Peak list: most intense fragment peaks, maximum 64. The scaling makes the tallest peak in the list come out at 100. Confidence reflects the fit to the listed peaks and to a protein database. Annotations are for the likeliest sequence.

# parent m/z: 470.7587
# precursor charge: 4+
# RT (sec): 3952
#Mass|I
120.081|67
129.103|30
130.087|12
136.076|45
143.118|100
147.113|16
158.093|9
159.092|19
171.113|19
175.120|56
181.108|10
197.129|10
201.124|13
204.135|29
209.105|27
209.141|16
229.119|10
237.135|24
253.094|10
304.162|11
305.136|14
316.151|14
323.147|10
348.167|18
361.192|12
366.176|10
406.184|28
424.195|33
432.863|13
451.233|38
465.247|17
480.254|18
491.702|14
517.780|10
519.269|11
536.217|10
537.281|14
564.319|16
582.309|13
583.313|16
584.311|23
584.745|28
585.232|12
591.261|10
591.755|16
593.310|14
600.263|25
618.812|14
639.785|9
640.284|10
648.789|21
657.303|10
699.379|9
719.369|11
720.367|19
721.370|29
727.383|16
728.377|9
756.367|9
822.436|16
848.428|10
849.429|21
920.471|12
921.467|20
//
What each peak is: y_1 147.113 | y_2 204.135 | y_9 2+ 480.254 | b_2 209.105 | b_3 323.147 | b_4 424.195 | b_5 537.281 | y_1-H2O 129.103 | y_1-NH3 130.087 | b_3-H2O 305.136 | b_4-H2O 406.184 | b_5-H2O 519.269 | a_2 181.108 | immonium F 120.081
Sequence: HANTLITAVHDSFVAVGK
Posterior probability: 90%
PTMs: none
Formula: C84H134N24O25
Calculated monoisotopic mass: 1878.9952 Da
Mass error: +5.6 ppm
Intensity explained: 26%
Cleavages seen: 7 of 17
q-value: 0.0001
Source protein: Telomere-associated protein RIF1 (RIF1, Q5UIP0)
Residues: 474-491
Precursor neutral mass: 1879.006 Da
Stretches of unproven order: H1-A2, I6-V9, H10-V16
Looks chimeric with: HVEVQVFGDHHGNAVYLFER/5 at m/z 471.44, with y_1 175.120 | b_2 237.135 | y_2 304.162 | b_3 366.176 | y_3 451.233 | b_4 465.247 | y_4 564.319 | b_5 593.310 | y_5 727.383

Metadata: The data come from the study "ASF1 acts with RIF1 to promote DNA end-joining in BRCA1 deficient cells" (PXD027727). organism=Homo sapiens. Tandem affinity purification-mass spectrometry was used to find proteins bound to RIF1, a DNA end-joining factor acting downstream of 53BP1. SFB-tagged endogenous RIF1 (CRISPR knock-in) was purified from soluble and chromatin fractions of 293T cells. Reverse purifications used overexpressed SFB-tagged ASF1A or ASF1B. Sample conditions: strain: HEK293T; material: cells; genotype: SFB tag knock-in at endogenous RIF1 N-terminus; treatment: bait: SFB-RIF1; extract: soluble fraction, tandem affinity purification. The proteins were cleaved with trypsin. Acquired on Q Exactive HF with HCD.